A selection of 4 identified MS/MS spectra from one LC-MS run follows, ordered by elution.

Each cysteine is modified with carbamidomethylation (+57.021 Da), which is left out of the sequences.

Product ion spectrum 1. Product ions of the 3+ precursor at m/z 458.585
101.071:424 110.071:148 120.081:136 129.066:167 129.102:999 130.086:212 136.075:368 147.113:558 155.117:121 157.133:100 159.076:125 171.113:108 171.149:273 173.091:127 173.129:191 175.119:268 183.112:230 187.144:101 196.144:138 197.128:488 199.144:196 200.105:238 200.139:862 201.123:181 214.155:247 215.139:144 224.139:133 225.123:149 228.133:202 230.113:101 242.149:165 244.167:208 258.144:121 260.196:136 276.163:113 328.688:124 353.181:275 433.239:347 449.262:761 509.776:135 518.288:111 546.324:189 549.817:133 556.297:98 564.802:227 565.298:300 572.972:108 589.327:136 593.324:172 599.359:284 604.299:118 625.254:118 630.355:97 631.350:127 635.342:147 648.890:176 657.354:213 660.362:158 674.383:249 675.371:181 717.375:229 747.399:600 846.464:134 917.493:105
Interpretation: NLQTAVSAANKEK (99%)
Bond coverage: 10 of 12
Matched peaks:
147.113 → y1
518.288 → y4
589.327 → y5
660.362 → y6
747.399 → y7
846.464 → y8
917.493 → y9
509.776 → y10++
630.355 → y12++
228.133 → b2
129.102 → y1-H2O
130.086 → y1-NH3
258.144 → y2-H2O
564.802 → y11-H2O++
565.298 → y11-NH3++
200.139 → a2
230.113 → int SAA
101.071 → Imm-Q

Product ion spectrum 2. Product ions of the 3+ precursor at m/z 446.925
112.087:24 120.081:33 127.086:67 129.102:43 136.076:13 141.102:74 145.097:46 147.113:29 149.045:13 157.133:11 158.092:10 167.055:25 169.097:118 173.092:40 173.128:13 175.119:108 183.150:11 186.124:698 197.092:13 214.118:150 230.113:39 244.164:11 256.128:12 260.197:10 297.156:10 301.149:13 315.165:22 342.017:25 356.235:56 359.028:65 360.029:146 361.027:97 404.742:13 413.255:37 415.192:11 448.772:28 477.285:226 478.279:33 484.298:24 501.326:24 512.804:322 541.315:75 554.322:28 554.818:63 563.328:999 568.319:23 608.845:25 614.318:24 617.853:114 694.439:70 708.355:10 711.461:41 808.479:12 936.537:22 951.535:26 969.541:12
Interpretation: NVTAGANPIGIRR (99%)
Bond coverage: 8 of 12
Matched peaks:
175.119 → y1
501.326 → y4
711.461 → y6
356.235 → y6++
413.255 → y7++
448.772 → y8++
477.285 → y9++
512.804 → y10++
563.328 → y11++
214.118 → b2
315.165 → b3
158.092 → y1-NH3
484.298 → y4-NH3
694.439 → y6-NH3
808.479 → y7-NH3
404.742 → y7-NH3++
936.537 → y9-NH3
554.322 → y11-H2O++
554.818 → y11-NH3++
197.092 → b2-NH3
297.156 → b3-H2O
186.124 → a2
145.097 → int TA-CO
173.092 → int TA
230.113 → int TAG
301.149 → int TAGA
112.087 → Imm-R-NH3

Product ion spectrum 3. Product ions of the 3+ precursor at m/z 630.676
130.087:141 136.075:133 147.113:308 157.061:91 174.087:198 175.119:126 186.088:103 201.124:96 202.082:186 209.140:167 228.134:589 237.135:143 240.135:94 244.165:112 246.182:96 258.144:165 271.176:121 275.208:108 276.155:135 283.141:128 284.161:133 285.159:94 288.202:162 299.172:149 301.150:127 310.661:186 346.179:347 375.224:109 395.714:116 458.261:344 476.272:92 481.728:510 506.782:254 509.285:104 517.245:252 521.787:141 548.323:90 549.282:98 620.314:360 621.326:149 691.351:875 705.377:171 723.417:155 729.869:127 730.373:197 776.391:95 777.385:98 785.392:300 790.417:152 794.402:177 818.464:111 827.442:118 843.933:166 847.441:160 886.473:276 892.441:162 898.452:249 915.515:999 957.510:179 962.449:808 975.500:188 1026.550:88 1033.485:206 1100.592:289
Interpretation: HVSPAGAAVGQPLSDVEKK (99%)
Bond coverage: 11 of 18
Matched peaks:
147.113 → y1
275.208 → y2
705.377 → y6
818.464 → y7
915.515 → y8
458.261 → y8++
1100.592 → y10
827.442 → y17++
237.135 → b2
549.282 → b6
620.314 → b7
310.661 → b7++
691.351 → b8
346.179 → b8++
790.417 → b9
395.714 → b9++
847.441 → b10
975.500 → b11
130.087 → y1-NH3
1026.550 → y9-NH3
209.140 → a2
186.088 → int GQ
201.124 → int LS
240.135 → int EK-H2O
258.144 → int EK
283.141 → int GQP
284.161 → int VSP
Probable co-eluting peptide: AGVAPEM(ox)VDEVK (2+), giving b3 228.134, y2 246.182, b4 299.172, y3 375.224, y8 962.449, y9 1033.485

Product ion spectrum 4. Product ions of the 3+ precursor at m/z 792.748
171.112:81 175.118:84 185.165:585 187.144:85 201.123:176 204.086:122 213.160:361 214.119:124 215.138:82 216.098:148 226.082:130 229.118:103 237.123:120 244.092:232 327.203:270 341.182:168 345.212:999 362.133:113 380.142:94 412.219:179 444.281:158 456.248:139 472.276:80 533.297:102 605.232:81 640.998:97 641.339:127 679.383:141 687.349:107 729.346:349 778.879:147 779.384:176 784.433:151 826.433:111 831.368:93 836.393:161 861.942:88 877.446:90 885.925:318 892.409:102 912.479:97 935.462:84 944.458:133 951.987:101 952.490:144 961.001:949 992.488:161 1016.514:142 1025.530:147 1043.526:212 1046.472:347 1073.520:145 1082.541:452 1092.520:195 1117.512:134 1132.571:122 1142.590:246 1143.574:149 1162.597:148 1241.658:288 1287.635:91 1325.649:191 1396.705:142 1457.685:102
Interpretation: IVNEPTAAALAYGLDKTDKEEK (99%)
Bond coverage: 12 of 21
Matched peaks:
533.297 → y4
877.446 → y7
992.488 → y8
1162.597 → y10
1325.649 → y11
1396.705 → y12
826.433 → y15++
861.942 → y16++
912.479 → y17++
961.001 → y18++
1025.530 → y19++
1082.541 → y20++
213.160 → b2
327.203 → b3
456.248 → b4
951.987 → y18-H2O++
952.490 → y18-NH3++
1016.514 → y19-H2O++
1073.520 → y20-H2O++
779.384 → b8-NH3
185.165 → a2
214.119 → int AAA
341.182 → int PTAA
412.219 → int PTAAA

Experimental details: Protein cleavage by trypsin.